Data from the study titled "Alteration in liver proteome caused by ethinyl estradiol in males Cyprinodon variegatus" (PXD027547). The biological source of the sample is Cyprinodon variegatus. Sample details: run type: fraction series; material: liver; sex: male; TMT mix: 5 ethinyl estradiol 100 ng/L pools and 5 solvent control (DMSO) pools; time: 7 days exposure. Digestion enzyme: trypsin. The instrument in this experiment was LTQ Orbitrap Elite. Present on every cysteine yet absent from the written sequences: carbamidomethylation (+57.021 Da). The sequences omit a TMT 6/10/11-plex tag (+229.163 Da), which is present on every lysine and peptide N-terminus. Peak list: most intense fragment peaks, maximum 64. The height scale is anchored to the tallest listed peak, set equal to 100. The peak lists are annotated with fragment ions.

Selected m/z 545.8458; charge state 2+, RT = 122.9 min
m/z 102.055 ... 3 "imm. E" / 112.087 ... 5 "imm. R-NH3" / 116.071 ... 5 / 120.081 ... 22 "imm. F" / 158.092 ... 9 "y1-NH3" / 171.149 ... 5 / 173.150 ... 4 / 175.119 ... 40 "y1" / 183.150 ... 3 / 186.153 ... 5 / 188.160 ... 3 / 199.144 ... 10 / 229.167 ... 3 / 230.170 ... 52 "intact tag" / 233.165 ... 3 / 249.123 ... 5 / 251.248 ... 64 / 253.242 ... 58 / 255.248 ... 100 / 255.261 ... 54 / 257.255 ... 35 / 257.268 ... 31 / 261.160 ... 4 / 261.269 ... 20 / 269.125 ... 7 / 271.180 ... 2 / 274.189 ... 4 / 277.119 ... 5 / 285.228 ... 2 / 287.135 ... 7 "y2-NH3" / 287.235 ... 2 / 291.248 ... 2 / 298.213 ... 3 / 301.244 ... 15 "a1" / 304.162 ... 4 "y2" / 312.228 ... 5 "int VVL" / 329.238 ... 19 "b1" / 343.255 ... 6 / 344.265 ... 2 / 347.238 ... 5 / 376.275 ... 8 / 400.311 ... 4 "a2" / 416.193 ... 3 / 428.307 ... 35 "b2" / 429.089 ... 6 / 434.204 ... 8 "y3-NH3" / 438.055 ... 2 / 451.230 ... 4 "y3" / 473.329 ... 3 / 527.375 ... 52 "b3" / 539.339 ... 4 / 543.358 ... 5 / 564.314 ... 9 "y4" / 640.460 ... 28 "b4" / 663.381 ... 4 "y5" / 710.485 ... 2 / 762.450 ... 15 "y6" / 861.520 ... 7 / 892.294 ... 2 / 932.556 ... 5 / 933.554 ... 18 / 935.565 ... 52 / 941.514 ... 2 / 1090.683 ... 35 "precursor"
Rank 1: VVVLFER (near certain)
Explained intensity: 40%
Cleavages seen: 6 of 6
Order taken from the database: none